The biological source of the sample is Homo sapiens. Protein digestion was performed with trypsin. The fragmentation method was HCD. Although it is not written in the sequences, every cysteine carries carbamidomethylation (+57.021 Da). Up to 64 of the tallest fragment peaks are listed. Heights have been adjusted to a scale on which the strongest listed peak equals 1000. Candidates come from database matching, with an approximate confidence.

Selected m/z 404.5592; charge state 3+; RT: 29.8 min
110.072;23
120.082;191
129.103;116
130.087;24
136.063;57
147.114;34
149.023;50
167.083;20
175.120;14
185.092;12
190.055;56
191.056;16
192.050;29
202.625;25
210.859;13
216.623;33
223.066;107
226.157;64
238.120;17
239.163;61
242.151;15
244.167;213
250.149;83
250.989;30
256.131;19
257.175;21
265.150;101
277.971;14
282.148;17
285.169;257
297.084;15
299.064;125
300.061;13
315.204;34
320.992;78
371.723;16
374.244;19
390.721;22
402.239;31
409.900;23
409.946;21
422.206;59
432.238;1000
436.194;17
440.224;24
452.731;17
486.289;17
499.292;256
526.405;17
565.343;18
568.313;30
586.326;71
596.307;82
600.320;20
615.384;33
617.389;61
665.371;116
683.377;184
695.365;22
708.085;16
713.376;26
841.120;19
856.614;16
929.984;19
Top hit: RQFPPSPSAPK (confidence 99%)
Mods: none
Share of listed intensity explained: 71%
Backbone bonds with an ion: 9 of 10
Source protein: Peroxisomal membrane protein PEX14 (PEX14, O75381)
Observed mass: 1210.656 Da
Order not shown by the fragments: R1-Q2
Annotation: 120.082 imm. F; 129.103 y1-H2O; 130.087 y1-NH3; 147.114 y1; 167.083 internal PS-H2O; 185.092 internal PS; 216.623 b3++; 226.157 y2-H2O; 238.120 internal PSA-H2O; 244.167 y2; 250.149 y5++; 256.131 internal PSA; 257.175 a2; 265.150 b4++; 282.148 internal PPS; 285.169 b2; 315.204 y3; 390.721 y8++; 402.239 y4; 432.238 b3; 499.292 y5; 568.313 y6-H2O; 586.326 y6; 665.371 y7-H2O; 683.377 y7; 695.365 b6-H2O; 713.376 b6